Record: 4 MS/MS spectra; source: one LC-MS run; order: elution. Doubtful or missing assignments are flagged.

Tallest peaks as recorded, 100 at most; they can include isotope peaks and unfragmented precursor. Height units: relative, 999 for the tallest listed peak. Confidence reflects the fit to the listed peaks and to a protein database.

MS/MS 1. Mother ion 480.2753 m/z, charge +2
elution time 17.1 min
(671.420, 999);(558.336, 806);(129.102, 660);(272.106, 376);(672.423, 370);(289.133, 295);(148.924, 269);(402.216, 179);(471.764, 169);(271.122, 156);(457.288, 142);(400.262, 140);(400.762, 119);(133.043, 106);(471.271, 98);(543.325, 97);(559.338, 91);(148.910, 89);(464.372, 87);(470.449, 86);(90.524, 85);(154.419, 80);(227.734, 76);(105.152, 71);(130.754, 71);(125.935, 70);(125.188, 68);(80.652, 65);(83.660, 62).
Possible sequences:
* C[Carbamidomethyl]KITGRPK, probability 0.99
PTMs: carbamidomethylation on C1; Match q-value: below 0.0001
Fragment matches: y1-H2O = 129.102; a1 = 133.043; b2-H2O = 271.122; b2-NH3 = 272.106; b2 = 289.133; y3 = 400.262; b3 = 402.216; y4 = 457.288; precursor-H2O^2 = 471.271; precursor-NH3^2 = 471.764; y5 = 558.336; y5 isotope = 559.338; y6 = 671.420; y6 isotope = 672.423

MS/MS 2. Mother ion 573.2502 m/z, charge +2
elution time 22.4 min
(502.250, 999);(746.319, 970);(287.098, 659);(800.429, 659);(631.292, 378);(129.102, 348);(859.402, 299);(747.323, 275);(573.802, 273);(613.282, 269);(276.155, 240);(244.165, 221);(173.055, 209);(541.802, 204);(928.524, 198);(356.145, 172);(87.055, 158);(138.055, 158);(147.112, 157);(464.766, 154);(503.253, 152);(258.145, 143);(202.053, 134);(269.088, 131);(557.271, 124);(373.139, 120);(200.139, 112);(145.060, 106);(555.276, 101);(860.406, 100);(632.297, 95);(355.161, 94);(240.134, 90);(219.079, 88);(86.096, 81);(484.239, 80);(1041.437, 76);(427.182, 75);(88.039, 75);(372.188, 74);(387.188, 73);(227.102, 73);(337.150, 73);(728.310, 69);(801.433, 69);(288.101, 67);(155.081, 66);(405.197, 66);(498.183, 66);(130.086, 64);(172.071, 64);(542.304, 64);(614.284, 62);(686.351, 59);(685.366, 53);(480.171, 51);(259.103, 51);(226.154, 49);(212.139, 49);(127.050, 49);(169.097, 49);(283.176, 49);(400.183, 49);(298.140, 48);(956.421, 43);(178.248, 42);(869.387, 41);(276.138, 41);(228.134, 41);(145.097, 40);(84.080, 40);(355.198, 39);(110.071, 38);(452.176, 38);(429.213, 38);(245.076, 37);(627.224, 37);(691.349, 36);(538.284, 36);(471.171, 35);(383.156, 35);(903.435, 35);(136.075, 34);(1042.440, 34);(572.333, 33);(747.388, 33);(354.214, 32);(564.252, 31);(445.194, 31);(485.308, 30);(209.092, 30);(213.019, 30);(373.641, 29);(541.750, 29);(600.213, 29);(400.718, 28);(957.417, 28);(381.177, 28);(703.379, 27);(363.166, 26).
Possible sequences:
* DGNIDEPEEK, probability 0.99
PTMs: none; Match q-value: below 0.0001
Fragment matches: immonium K-NH3 = 84.080; immonium L/I = 86.096; immonium N = 87.055; a1 = 88.039; y1-H2O = 129.102; y1-NH3 = 130.086; a2 = 145.060; y1 = 147.112; int. GN = 172.071; b2 = 173.055; int. NI-CO = 200.139; int. EP-H2O = 209.092; int. EP = 227.102; int. NI = 228.134; int. DE = 245.076; y2-H2O = 258.145; a3 = 259.103; b3-H2O = 269.088; y2 = 276.155; b3 = 287.098; b3 isotope = 288.101; int. EPE = 356.145; a4 = 372.188; b4-NH3 = 383.156; y3-H2O = 387.188; b4 = 400.183; y3 = 405.197; int. DEPE = 471.171; y4-H2O = 484.239; b5-NH3 = 498.183; y4 = 502.250; y4 isotope = 503.253; y5-H2O = 613.282; y5-H2O isotope = 614.284; b6-NH3 = 627.224; y5 = 631.292; y5 isotope = 632.297; y6-H2O = 728.310; y6 = 746.319; y6 isotope = 747.323; y7 = 859.402; y7 isotope = 860.406; y8-NH3 = 956.421; y8-NH3 isotope = 957.417

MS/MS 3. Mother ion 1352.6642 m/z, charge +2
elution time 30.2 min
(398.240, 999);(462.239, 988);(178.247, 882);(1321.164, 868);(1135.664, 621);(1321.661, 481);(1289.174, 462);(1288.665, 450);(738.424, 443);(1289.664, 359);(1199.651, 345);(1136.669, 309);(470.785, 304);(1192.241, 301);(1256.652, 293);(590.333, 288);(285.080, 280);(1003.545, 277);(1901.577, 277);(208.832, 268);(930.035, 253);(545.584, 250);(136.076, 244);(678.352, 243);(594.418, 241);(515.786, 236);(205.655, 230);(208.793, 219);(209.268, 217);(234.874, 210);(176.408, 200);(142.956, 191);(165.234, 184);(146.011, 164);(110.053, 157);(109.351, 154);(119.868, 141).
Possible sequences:
* GGIYGEM[Oxidation]GYVYNGKPVYLHKPM[Oxidation]AK, probability 0.30
* GGLYGEM[Oxidation]GYVYNGKPVYLHKPM[Oxidation]AK, probability 0.30
* anything else, probability 0.40
Mass alone cannot separate the I and L versions.
Fragment matches (top candidate): immonium Y = 136.076; y4-CH4SO = 398.240; y4 = 462.239; y5 = 590.333; y8 = 1003.545; y10-CH4SO = 1135.664; y10-CH4SO isotope = 1136.669; y10 = 1199.651

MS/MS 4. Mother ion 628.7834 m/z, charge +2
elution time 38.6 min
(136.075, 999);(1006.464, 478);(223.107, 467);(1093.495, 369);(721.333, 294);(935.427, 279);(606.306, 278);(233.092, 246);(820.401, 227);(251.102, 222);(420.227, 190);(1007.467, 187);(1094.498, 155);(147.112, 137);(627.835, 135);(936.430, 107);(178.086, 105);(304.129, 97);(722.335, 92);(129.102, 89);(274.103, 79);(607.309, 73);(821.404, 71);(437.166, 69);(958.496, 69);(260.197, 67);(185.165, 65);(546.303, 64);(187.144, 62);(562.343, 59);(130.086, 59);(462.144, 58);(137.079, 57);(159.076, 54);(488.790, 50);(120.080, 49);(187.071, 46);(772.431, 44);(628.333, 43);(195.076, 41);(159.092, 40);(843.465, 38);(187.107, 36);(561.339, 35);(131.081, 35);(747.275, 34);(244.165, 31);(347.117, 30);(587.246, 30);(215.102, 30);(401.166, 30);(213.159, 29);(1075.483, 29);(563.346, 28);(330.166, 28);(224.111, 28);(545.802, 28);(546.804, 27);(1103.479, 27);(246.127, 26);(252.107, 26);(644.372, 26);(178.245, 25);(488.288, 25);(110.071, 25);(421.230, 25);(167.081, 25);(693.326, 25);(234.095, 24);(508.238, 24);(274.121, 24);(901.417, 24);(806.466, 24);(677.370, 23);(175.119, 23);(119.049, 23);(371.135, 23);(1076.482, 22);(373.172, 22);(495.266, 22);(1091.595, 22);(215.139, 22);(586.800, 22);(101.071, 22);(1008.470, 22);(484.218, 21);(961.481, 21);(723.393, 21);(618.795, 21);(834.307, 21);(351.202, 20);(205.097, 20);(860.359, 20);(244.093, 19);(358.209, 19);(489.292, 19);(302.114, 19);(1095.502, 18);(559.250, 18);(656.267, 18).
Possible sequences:
* YSADVDWC[Carbamidomethyl]IK, probability 0.99
PTMs: carbamidomethylation on C8; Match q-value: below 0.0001
Fragment matches: y1-H2O = 129.102; y1-NH3 = 130.086; int. SA-CO = 131.081; immonium Y = 136.075; immonium Y isotope = 137.079; y1 = 147.112; int. SA = 159.076; immonium W = 159.092; int. AD = 187.071; int. DV-CO = 187.107; int. DV = 215.102; a2 = 223.107; a2 isotope = 224.111; b2-H2O = 233.092; b2-H2O isotope = 234.095; int. C[Carbamidomethyl]I-CO = 246.127; b2 = 251.102; b2 isotope = 252.107; y2 = 260.197; int. SAD = 274.103; int. C[Carbamidomethyl]I = 274.121; int. DW = 302.114; b3-H2O = 304.129; int. WC[Carbamidomethyl] = 347.117; int. SADV = 373.172; int. ADVD = 401.166; y3 = 420.227; y3 isotope = 421.230; b4 = 437.166; int. DWC[Carbamidomethyl] = 462.144; y4 = 606.306; y4 isotope = 607.309; y5 = 721.333; y5 isotope = 722.335; y6 = 820.401; y6 isotope = 821.404; y7 = 935.427; y7 isotope = 936.430; y8 = 1006.464; y8 isotope = 1007.467; y8 2nd isotope = 1008.470; y9-H2O = 1075.483; y9-H2O isotope = 1076.482; y9 = 1093.495; y9 isotope = 1094.498; y9 2nd isotope = 1095.502

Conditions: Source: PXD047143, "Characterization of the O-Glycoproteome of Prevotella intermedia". The sample under study is from Prevotella intermedia ATCC 25611 = DSM 20706. Sample details: strain: ATCC 25611. Cleavage enzyme: trypsin. Measured on Orbitrap Fusion Lumos.